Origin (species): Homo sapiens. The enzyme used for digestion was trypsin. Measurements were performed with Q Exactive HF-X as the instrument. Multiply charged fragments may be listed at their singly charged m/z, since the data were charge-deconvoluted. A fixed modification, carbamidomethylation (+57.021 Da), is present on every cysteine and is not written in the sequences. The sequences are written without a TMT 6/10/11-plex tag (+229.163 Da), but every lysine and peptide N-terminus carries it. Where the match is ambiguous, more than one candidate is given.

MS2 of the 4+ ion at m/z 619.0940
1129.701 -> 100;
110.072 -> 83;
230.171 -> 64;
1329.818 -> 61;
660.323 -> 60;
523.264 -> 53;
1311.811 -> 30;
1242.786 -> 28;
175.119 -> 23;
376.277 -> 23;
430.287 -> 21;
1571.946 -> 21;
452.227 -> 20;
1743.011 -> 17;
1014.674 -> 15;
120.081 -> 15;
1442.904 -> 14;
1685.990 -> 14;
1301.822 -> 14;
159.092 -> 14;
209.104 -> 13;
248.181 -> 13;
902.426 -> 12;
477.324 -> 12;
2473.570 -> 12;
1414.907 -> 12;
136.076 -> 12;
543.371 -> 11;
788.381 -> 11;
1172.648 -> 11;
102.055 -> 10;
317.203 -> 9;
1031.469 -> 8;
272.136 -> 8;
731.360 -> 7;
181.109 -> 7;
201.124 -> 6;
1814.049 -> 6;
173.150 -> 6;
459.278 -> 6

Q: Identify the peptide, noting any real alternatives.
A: SLLNKDLSLENGAHAYNR
Estimated confidence: firm

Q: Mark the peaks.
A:
102.055	immonium E
110.072	immonium H
136.076	immonium Y
175.119	y1+
181.109	int AH-CO
201.124	int LS
209.104	int AH
230.171	intact tag
272.136	y2-NH3+
317.203	b1+
430.287	b2+
452.227	y3+
523.264	y4+
543.371	b3+
660.323	y5+
731.360	y6+
788.381	y7+
902.426	y8+
1014.674	b5+
1031.469	y9+
1129.701	b6+
1242.786	b7+
1301.822	a8+
1311.811	b8-H2O+
1329.818	b8+
1414.907	a9+
1442.904	b9+
1571.946	b10+
1685.990	b11+
1743.011	b12+
1814.049	b13+

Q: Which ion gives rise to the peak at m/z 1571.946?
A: The identity of the m/z 1571.946 peak is b10+: the first 10 residues (SLLNKDLSLE), charge 1+.